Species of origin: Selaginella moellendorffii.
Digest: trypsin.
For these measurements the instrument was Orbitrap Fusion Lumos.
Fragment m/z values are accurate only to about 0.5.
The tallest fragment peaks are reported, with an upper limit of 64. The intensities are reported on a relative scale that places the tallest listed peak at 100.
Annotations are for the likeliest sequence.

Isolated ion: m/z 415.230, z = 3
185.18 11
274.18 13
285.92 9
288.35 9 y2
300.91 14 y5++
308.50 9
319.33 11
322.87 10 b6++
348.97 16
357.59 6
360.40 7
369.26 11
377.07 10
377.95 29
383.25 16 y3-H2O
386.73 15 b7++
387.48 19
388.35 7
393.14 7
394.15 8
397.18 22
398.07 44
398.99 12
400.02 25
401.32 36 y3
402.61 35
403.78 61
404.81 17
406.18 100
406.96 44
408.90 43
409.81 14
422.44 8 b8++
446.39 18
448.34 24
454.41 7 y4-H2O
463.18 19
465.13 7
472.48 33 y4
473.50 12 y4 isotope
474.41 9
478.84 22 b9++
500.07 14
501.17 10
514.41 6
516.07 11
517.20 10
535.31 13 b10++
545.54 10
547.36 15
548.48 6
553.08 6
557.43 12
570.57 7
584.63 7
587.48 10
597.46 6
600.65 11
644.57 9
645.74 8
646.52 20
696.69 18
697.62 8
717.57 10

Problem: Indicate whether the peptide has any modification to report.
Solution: None to report.

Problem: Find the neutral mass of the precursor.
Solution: Taking the proton mass 1.00728 off the m/z and then multiplying by 3 gives 1242.668 Da.

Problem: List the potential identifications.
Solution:
- AREEASQALIR (0.98)